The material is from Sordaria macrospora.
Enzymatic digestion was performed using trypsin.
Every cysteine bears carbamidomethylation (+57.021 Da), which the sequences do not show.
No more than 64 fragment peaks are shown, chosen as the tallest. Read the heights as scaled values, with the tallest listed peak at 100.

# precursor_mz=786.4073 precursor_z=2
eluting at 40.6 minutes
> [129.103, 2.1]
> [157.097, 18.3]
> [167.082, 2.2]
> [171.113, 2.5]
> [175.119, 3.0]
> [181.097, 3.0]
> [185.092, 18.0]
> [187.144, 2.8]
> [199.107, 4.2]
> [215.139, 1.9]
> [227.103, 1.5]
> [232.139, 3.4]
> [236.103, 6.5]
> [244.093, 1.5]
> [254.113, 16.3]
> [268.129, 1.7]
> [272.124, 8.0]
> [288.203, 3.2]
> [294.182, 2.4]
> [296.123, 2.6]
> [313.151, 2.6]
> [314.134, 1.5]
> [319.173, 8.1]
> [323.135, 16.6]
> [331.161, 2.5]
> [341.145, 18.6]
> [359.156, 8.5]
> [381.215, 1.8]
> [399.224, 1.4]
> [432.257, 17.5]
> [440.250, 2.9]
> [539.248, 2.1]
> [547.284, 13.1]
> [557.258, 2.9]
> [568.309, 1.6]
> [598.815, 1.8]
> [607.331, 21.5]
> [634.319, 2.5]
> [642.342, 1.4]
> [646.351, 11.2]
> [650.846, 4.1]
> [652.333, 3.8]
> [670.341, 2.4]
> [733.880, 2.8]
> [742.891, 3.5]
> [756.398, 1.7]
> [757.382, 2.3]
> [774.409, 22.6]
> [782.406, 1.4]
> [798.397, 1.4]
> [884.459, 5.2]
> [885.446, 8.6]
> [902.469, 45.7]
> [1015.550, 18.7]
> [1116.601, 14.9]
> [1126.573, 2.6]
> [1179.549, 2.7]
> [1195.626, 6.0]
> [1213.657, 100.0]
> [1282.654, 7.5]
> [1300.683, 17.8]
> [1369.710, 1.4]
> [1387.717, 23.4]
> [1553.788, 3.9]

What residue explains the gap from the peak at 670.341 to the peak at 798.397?
That is a gap of 128.056, so it matches glutamine (Q) (residue mass 128.059).

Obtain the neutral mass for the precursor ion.
In daltons, 1570.800, from (m/z − 1.00728) × 2.

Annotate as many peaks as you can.
157.097 (a2) | 167.082 (b2-H2O) | 171.113 (internal-PT-CO) | 175.119 (y1) | 181.097 (internal-PT-H2O) | 185.092 (b2) | 187.144 (internal-TI-CO) | 199.107 (internal-PT) | 215.139 (internal-TI) | 232.139 (y2) | 254.113 (b3-H2O) | 272.124 (b3) | 319.173 (y3) | 331.161 (a4) | 341.145 (b4-H2O) | 359.156 (b4) | 399.224 (internal-SPTI) | 432.257 (y4) | 440.250 (internal-PTIQ) | 539.248 (b6-H2O) | 547.284 (y5) | 557.258 (b6) | 568.309 (internal-PTIQQ) | 598.815 (y11-NH3²⁺) | 607.331 (y11²⁺) | 642.342 (a7) | 646.351 (y6) | 650.846 (y12²⁺) | 652.333 (b7-H2O) | 670.341 (b7) | 733.880 (y14-H2O²⁺) | 742.891 (y14²⁺) | 756.398 (y7-H2O) | 757.382 (y7-NH3) | 774.409 (y7) | 798.397 (b8) | 884.459 (y8-H2O) | 885.446 (y8-NH3) | 902.469 (y8) | 1015.550 (y9) | 1116.601 (y10) | 1213.657 (y11) | 1300.683 (y12) | 1369.710 (y13-H2O) | 1387.717 (y13)

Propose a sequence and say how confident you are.
- SPSSPTIQQVDLSGR (prob. 99%)

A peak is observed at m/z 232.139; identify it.
The ion observed at m/z 232.139 is y2. It represents the last 2 residues (GR), charge 1+.

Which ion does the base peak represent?
At m/z 1213.657: y11, corresponding to the last 11 residues (PTIQQVDLSGR), charge 1+.

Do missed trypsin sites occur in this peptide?
It has none.

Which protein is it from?
Helicase-like protein (SMACR_05247, A0A8S8ZWK9), residues 714 to 728.